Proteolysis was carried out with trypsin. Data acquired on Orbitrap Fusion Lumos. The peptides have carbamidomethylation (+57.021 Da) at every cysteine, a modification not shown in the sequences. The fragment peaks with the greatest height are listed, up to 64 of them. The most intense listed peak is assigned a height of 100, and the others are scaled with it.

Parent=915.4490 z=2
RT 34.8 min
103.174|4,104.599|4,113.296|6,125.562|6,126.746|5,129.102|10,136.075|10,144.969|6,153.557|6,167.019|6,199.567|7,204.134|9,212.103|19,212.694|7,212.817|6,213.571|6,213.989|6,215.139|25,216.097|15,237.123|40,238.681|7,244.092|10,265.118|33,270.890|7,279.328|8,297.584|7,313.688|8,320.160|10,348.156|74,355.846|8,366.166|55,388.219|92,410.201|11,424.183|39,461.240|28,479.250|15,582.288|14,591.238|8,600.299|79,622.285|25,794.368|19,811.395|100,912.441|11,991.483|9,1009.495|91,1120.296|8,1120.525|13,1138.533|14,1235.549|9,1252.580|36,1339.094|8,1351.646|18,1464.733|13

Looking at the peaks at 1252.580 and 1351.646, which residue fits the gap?
The peaks are 99.066 apart, matching valine (V) with residue mass 99.068.

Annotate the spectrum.
- y2 +GK, 204.134
- y4 +PS, 388.219
- y6 +PD, 600.299
- y8 +PN, 811.395
- y9 +T, 912.441
- y10 +P, 1009.495
- y11 +E, 1138.533
- y12 +N, 1252.580
- y13 +V, 1351.646
- y14 +L, 1464.733
- b2 +TY, 265.118
- b3 +T, 366.166
- b4 +L, 479.250
- y1-H2O, 129.102
- y6-H2O, 582.288
- y8-NH3, 794.368
- y10-H2O, 991.483
- y11-H2O, 1120.525
- y12-NH3, 1235.549
- b3-H2O, 348.156
- b4-H2O, 461.240
- a2, 237.123
- internal PN, 212.103
- internal TL, 215.139
- internal NE-CO, 216.097
- internal NE, 244.092
- internal PTPN, 410.201
- internal PNPD, 424.183
- internal PTPNPD, 622.285
- imm(Y), 136.075

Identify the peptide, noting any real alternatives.
TYTLVNEPTPNPDPSGK (0.99)

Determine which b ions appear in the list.
b2, b3 and b4.